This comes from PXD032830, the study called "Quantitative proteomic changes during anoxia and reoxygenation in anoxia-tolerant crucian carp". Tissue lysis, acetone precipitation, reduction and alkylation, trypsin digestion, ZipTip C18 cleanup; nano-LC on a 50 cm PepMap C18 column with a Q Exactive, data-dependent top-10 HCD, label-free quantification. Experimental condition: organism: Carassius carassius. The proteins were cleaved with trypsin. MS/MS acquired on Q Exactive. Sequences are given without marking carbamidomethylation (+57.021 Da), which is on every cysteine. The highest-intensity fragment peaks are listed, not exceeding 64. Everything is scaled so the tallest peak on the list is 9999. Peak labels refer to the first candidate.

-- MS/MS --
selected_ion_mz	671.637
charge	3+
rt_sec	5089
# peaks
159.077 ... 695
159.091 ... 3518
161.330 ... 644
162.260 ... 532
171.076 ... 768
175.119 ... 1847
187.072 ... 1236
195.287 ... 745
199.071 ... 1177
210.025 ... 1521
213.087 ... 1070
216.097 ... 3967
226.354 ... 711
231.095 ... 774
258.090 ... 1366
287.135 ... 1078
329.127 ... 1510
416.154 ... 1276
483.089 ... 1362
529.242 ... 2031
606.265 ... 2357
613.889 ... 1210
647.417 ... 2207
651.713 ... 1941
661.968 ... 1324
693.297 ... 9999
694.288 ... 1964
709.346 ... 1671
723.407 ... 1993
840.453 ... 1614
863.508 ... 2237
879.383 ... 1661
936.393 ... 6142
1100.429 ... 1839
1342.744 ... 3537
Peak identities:
- y1 +R, 175.119
- y5, 606.265
- y6 +S, 693.297
- y7 +W, 879.383
- y8 +G, 936.393
- b4, 416.154
- b5 +L, 529.242
- y2-NH3, 287.135
- AS internal, 159.077
- SQ internal, 216.097
- PC internal, 258.090
- PCA internal, 329.127
- immonium W, 159.091
Match: SPCALVASQYGWSGNMER
Confidence in the match: strong, 90%
PTMs: only the fixed ones
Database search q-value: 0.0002
Measured neutral mass: 2011.889 Da